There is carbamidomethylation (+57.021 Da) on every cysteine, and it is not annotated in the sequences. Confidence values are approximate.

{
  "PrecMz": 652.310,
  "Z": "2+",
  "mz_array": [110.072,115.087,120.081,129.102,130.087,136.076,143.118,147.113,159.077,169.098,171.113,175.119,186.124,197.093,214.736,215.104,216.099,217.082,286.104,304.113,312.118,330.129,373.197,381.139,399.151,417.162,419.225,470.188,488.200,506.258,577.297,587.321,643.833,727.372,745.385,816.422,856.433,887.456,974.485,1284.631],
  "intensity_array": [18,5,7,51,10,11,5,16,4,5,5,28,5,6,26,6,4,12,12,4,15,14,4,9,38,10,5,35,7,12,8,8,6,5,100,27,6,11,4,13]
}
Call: [Acetyl]-ATDSAAPAASGAGSK (firm)
Mods: acetylation on the N-terminus | Molecular formula: C52H86N16O23 | Calculated mass: 1302.6052 Da | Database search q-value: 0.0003 | Order taken from the database: A1-T2, P7-A8, G11-S14
Fragment assignments: 129.102 y1-H2O+, 130.087 y1-NH3+, 147.113 y1+, 159.077 int SA, 169.098 int AP, 197.093 b2-H2O+, 215.104 b2+, 216.099 int ASG, 217.082 int TD, 286.104 int TDS-H2O, 304.113 int TDS, 312.118 b3-H2O+, 330.129 b3+, 373.197 y9++, 399.151 b4-H2O+, 417.162 b4+, 419.225 y5+, 470.188 b5-H2O+, 488.200 b5+, 506.258 y6+, 577.297 y7+, 727.372 y9-H2O+, 745.385 y9+, 816.422 y10+, 887.456 y11+, 974.485 y12+

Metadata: The sample under study is from Brachypodium distachyon. The sample: material: leaf; health: healthy; extract: co-immunoprecipitation eluate, in-gel trypsin digest. Peptides were generated by digestion with trypsin. What were the spectra measured on? Q Exactive HF. Fragment peaks have been charge-reduced to 1+ wherever their charge could be determined.